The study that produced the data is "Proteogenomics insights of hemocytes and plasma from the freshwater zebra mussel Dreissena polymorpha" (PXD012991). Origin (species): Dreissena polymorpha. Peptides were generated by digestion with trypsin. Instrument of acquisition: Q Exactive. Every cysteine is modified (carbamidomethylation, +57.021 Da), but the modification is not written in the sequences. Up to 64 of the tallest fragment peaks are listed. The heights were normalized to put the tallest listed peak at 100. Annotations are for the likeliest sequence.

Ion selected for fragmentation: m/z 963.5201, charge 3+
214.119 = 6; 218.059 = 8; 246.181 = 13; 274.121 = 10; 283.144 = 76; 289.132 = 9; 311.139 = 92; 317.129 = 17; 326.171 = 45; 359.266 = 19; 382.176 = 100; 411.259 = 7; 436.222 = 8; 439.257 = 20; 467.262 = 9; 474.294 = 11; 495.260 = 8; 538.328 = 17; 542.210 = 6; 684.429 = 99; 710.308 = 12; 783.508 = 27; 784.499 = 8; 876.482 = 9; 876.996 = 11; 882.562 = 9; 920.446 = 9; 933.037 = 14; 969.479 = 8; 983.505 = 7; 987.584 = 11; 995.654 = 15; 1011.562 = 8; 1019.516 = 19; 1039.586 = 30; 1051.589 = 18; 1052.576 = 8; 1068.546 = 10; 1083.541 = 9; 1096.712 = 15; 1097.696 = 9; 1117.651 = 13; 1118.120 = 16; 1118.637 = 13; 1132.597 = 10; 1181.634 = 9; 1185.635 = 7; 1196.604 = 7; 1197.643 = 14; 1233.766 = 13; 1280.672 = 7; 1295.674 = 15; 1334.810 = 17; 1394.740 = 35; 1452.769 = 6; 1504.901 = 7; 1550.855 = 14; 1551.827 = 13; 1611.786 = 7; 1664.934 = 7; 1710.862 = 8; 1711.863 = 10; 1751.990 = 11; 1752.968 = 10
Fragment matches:
m/z 246.181: y2
m/z 359.266: y3
m/z 474.294: y4
m/z 684.429: y6
m/z 783.508: y7
m/z 882.562: y8
m/z 995.654: y9
m/z 1096.712: y10
m/z 1233.766: y11
m/z 1334.810: y12
m/z 1504.901: y14
m/z 1664.934: y15
m/z 1751.990: y16
m/z 876.482: y16++
m/z 933.037: y17++
m/z 1039.586: y20++
m/z 1117.651: y22++
m/z 1197.643: y23++
m/z 311.139: b2
m/z 382.176: b3
m/z 495.260: b4
m/z 283.144: a2
m/z 467.262: a4
m/z 214.119: int GVG
m/z 218.059: int CG
m/z 274.121: int LC
m/z 317.129: int CGV
m/z 326.171: int PLD
m/z 439.257: int PLDL
Possible sequences:
1. YFALCGVGGVLSCGLTHTLVVPLDLVK (confident)
PTMs: only the fixed ones; Theoretical neutral mass: 2887.5340 Da; Explained intensity: 66%; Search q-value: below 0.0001; Source protein: Phosphate carrier protein, mitochondrial (DPMN_000466, A0A9D4MIA6); Residues: 40-66; Precursor neutral mass: 2887.538 Da; Order not shown by the fragments: Y1-F2, G6-V7, G8-V10, G14-L15, P22-L23, V26-K27